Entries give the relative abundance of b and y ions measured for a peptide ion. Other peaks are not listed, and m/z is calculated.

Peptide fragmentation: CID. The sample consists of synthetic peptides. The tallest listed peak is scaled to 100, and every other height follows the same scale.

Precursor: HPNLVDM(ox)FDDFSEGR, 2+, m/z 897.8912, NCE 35
<peaks>
829.362 [100] <y14++>
1560.663 [60] <y13>
1119.441 [30] <y9>
595.283 [26] <y5>
710.310 [23] <y6>
676.341 [17] <b6>
1446.621 [15] <y12>
1333.536 [14] <y11>
1234.468 [14] <y10>
1085.472 [13] <b9>
1200.499 [11] <b10>
825.337 [7] <y7>
972.406 [6] <y8>
667.272 [6] <y11++>
462.246 [5] <b4>
823.377 [5] <b7>
1620.663 [5] <b14>
561.314 [5] <b5>
782.325 [4] <b13++>
723.814 [3] <y12++>
970.445 [3] <b8>
1563.642 [3] <b13>
560.224 [3] <y9++>
1347.567 [3] <b11>
1657.716 [2] <y14>
448.215 [2] <y4>
674.287 [2] <b11++>
543.240 [2] <b9++>
413.172 [2] <y7++>
361.183 [1] <y3>
717.803 [1] <b12++>
349.162 [1] <b3>
412.192 [1] <b7++>
</peaks>

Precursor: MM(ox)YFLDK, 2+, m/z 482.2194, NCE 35
<peaks>
685.356 [100] <y5>
832.391 [32] <y6>
279.083 [21] <b2>
262.140 [15] <y2>
522.292 [13] <y4>
442.146 [9] <b3>
817.326 [8] <b6>
375.224 [6] <y3>
416.699 [6] <y6++>
702.299 [5] <b5>
589.215 [4] <b4>
147.113 [2] <y1>
343.181 [1] <y5++>
</peaks>

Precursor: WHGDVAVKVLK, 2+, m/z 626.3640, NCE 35
<peaks>
487.360 [100] <y4>
928.583 [48] <y9>
496.194 [41] <b4>
496.769 [41] <b9++>
533.324 [30] <y10++>
324.146 [26] <b2>
595.262 [21] <b5>
1105.615 [11] <b10>
553.311 [9] <b10++>
436.284 [9] <y8++>
992.531 [9] <b9>
657.466 [8] <y6>
586.429 [8] <y5>
765.368 [7] <b7>
756.534 [7] <y7>
381.167 [5] <b3>
359.265 [3] <y3>
260.197 [3] <y2>
383.188 [3] <b7++>
871.561 [3] <y8>
666.299 [2] <b6>
893.463 [2] <b8>
329.237 [2] <y6++>
447.235 [2] <b8++>
1065.641 [1] <y10>
298.135 [1] <b5++>
</peaks>

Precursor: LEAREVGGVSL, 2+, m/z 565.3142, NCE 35
<peaks>
911.495 [100] <b9>
499.767 [57] <b10++>
219.134 [39] <y2>
698.383 [25] <b6>
456.251 [16] <b9++>
887.495 [14] <y9>
432.245 [11] <y5>
755.405 [11] <b7>
812.426 [10] <b8>
998.527 [5] <b10>
243.134 [5] <b2>
599.315 [4] <b5>
508.772 [3] <y10++>
531.314 [3] <y6>
470.272 [2] <b4>
375.224 [2] <y4>
816.457 [2] <y8>
318.202 [2] <y3>
444.251 [1] <y9++>
406.717 [1] <b8++>
660.356 [1] <y7>
1016.537 [1] <y10>
314.171 [1] <b3>
300.161 [1] <b5++>
408.732 [1] <y8++>
378.206 [1] <b7++>
</peaks>